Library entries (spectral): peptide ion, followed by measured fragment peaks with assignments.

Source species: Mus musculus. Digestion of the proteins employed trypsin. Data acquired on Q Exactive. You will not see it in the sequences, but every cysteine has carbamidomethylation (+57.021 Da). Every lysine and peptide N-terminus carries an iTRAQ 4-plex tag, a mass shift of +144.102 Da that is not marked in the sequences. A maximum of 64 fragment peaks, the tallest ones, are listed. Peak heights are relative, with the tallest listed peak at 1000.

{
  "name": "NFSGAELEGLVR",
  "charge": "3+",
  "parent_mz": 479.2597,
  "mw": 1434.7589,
  "moz": [102.055, 110.071, 120.081, 130.050, 136.076, 145.108, 145.114, 157.097, 158.093, 175.119, 185.165, 187.072, 197.129, 213.087, 215.139, 226.180, 230.198, 238.125, 243.134, 257.161, 258.193, 259.152, 274.188, 291.215, 298.176, 300.155, 357.263, 361.185, 362.252, 363.199, 376.193, 387.271, 404.299, 406.220, 426.283, 440.750, 444.293, 449.754, 472.289, 474.268, 475.242, 476.282, 493.253, 505.236, 509.321, 532.265, 550.275, 555.325, 573.336, 589.368, 593.317, 601.333, 618.319, 620.354, 621.311, 647.319, 686.422, 687.373, 714.417, 722.360, 750.354, 775.379, 797.452, 815.463],
  "int": [269, 78, 333, 53, 96, 193, 48, 54, 101, 419, 56, 58, 110, 73, 111, 97, 60, 67, 63, 162, 169, 179, 156, 591, 108, 82, 153, 105, 594, 65, 148, 62, 64, 122, 58, 65, 1000, 304, 423, 152, 90, 104, 110, 195, 317, 166, 539, 155, 911, 50, 159, 411, 87, 247, 609, 64, 266, 155, 63, 110, 603, 64, 89, 60],
  "ann": ["immonium E", "", "immonium F", "", "", "intact tag", "", "", "y1-NH3", "y1", "", "int(EG)", "", "", "int(EL-CO)", "", "", "", "int(EL)", "y2-NH3", "", "b1", "y2", "", "", "int(LEG)", "", "", "", "", "", "y3", "", "b2", "y4-H2O", "", "y4", "", "", "", "b3-H2O", "", "b3", "", "", "b4-H2O", "b4", "y5-H2O", "y5", "", "a5", "", "", "", "b5", "", "y6", "", "", "a6", "b6", "", "y7-H2O", "y7"]
}
ID confidence: 0.99

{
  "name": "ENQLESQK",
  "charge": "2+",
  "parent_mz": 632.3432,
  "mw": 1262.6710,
  "moz": [101.071, 110.071, 145.109, 158.092, 163.118, 175.119, 228.182, 230.198, 243.108, 246.156, 258.193, 259.152, 274.152, 278.174, 286.152, 291.215, 292.162, 304.191, 345.224, 357.262, 375.227, 388.195, 389.178, 401.264, 402.246, 405.221, 416.262, 419.274, 475.337, 488.258, 488.295, 506.306, 516.254, 517.235, 571.319, 601.343, 615.397, 617.338, 618.331, 623.335, 623.830, 629.338, 635.348, 692.296, 704.375, 748.433, 758.377, 759.371, 815.405, 832.435, 845.412, 858.485, 859.464, 876.491, 933.483, 973.503, 990.534, 1004.518, 1101.556, 1102.551, 1118.564, 1119.573, 1130.537, 1132.545],
  "int": [61, 101, 767, 85, 85, 462, 193, 73, 86, 454, 109, 185, 466, 88, 67, 1000, 68, 60, 82, 84, 835, 243, 185, 129, 237, 263, 84, 206, 67, 267, 65, 847, 716, 77, 371, 129, 138, 226, 60, 119, 246, 306, 524, 76, 97, 493, 201, 69, 59, 93, 72, 82, 217, 185, 160, 77, 259, 147, 155, 203, 404, 561, 63, 76],
  "ann": ["immonium Q", "", "intact tag", "", "", "", "", "", "int(NQ)", "a1", "", "", "b1", "", "", "y1", "", "", "", "", "", "b2", "", "y2-H2O", "y2-NH3", "", "", "y2", "", "a3", "y3-H2O", "y3", "b3", "", "", "a4", "", "y4-H2O", "", "parent-H2O++", "parent-NH3++", "b4", "y4", "", "", "y5", "b5", "", "", "", "b6", "y6-H2O", "y6-NH3", "y6", "", "y7-NH3", "y7", "", "", "", "", "", "", ""]
}
ID confidence: 0.99

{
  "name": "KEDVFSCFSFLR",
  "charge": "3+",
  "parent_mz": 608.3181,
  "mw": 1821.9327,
  "moz": [120.081, 130.065, 132.081, 133.043, 136.076, 141.102, 145.108, 159.092, 169.097, 170.060, 175.119, 187.087, 230.129, 254.113, 258.123, 259.680, 272.176, 273.678, 288.203, 291.215, 297.120, 300.171, 323.135, 330.691, 331.191, 341.145, 355.177, 375.235, 378.247, 380.726, 387.727, 440.263, 443.318, 454.260, 459.232, 465.280, 477.241, 504.291, 522.301, 572.317, 575.351, 590.328, 601.370, 606.321, 633.331, 651.344, 661.366, 669.372, 676.399, 719.406, 760.447, 774.449, 791.427, 829.402, 832.491, 837.423, 862.464, 873.518, 916.435, 950.508, 986.601, 1048.542, 1063.501, 1119.576],
  "int": [228, 80, 49, 49, 59, 267, 91, 660, 168, 71, 234, 50, 43, 67, 49, 47, 41, 54, 43, 243, 43, 45, 112, 63, 1000, 66, 48, 41, 149, 118, 54, 46, 48, 40, 69, 95, 139, 47, 583, 121, 67, 218, 55, 76, 107, 276, 939, 130, 292, 81, 68, 524, 191, 94, 76, 199, 287, 183, 180, 68, 44, 226, 72, 143],
  "ann": ["immonium F", "", "", "immonium C(cam)", "", "", "intact tag", "", "", "", "y1", "", "", "", "", "", "", "b2++", "y2", "", "", "", "", "", "b3++", "", "", "", "", "b4++", "", "", "", "b5++", "", "", "", "y4-H2O", "y4", "", "", "", "", "", "", "", "", "y5", "", "", "b4", "", "", "y6", "", "", "", "", "y7", "", "", "", "y8", ""]
}
ID confidence: 0.99

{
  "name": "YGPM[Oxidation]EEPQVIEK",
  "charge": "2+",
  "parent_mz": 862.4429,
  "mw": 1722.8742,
  "moz": [110.071, 145.108, 175.119, 181.097, 221.103, 226.118, 228.183, 246.156, 248.155, 249.098, 276.150, 280.178, 290.213, 291.214, 308.172, 325.187, 337.150, 361.238, 388.230, 389.233, 402.247, 403.299, 404.299, 405.258, 420.258, 432.275, 438.270, 445.216, 459.269, 460.271, 465.715, 474.335, 474.719, 475.336, 494.182, 496.204, 503.180, 519.236, 533.341, 545.284, 545.359, 573.355, 588.420, 591.367, 609.282, 615.396, 632.408, 674.326, 719.462, 733.342, 742.447, 775.375, 803.369, 817.559, 830.946, 844.434, 845.457, 845.551, 857.520, 867.363, 968.554, 1028.480, 1092.473, 1515.786],
  "int": [15, 173, 45, 14, 21, 81, 28, 25, 53, 65, 133, 26, 17, 627, 33, 51, 17, 27, 22, 237, 36, 14, 428, 18, 98, 95, 15, 18, 67, 1000, 25, 16, 28, 284, 24, 14, 17, 26, 96, 26, 78, 228, 168, 43, 18, 24, 42, 30, 34, 17, 17, 24, 73, 22, 17, 42, 14, 32, 144, 40, 17, 24, 19, 19],
  "ann": ["", "intact tag", "", "", "", "", "", "", "", "", "", "a1", "", "y1", "b1", "int(PQV)", "", "", "", "", "y2-H2O", "", "", "", "y2", "", "int(PQVI)", "", "", "", "", "", "", "", "", "", "int(PM[Oxidation]EE)", "", "y3", "b4-CH4SO", "", "", "", "", "b4", "", "y4", "b5-CH4SO", "", "", "", "", "b6-CH4SO", "", "", "", "", "", "y6", "b6", "y7-H2O", "b8-CH4SO", "b8", ""]
}
ID confidence: 0.99